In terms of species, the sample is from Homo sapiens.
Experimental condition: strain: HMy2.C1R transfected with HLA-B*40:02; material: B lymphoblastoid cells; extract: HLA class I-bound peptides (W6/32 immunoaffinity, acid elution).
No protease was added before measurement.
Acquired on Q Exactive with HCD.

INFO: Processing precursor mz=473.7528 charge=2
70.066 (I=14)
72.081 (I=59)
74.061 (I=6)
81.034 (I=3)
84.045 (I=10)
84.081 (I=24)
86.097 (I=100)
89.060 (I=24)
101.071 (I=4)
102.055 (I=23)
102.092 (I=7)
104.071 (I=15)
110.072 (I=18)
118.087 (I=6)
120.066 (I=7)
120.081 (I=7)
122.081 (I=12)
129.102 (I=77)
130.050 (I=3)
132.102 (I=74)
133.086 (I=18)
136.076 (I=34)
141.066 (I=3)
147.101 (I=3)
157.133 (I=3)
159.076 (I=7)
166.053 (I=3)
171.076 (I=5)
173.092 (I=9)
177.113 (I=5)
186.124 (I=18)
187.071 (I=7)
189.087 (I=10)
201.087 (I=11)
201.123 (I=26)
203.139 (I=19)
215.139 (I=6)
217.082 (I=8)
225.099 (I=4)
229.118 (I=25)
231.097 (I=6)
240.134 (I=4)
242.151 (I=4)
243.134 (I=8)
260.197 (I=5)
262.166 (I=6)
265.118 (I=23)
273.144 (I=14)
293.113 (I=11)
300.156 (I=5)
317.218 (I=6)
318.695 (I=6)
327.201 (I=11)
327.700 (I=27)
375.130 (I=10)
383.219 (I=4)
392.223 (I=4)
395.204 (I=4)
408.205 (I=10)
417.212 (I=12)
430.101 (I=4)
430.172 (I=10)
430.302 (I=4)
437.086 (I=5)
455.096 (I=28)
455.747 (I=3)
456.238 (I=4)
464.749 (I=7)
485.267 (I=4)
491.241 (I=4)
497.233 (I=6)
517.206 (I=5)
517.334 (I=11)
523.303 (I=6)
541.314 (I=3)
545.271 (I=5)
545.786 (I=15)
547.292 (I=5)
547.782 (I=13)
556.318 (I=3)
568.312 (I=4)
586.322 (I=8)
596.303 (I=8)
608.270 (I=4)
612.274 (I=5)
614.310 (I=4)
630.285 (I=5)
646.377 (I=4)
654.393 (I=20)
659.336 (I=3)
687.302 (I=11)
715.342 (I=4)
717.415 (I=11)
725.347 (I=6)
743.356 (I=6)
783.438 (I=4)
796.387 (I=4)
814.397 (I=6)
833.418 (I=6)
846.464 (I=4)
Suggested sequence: YEHSLGKL
Confidence: 99%
Other contenders: none in contention
PTMs: none | Calculated mass: 945.4920 Da | Precursor mass error: -1.0 ppm | Intensity explained: 39% | Cleavages seen: 7 of 7 | Protein match: Perilipin-3 (PLIN3, O60664) | Precursor neutral mass: 945.491 Da
Peaks accounted for: 84.045 imm(E-H2O), 84.081 imm(K-NH3), 86.097 imm(L/I), 102.055 imm(E), 110.072 imm(H), 132.102 y1, 136.076 imm(Y), 260.197 y2, 265.118 a2, 293.113 b2, 317.218 y3, 318.695 y6-H2O 2+, 327.700 y6 2+, 383.219 y7-H2O 2+, 392.223 y7 2+, 395.204 internal-HSLG, 408.205 b7 2+, 430.172 b3, 430.302 y4, 464.749 parent-H2O 2+, 517.206 b4, 517.334 y5, 612.274 b5-H2O, 630.285 b5, 654.393 y6, 783.438 y7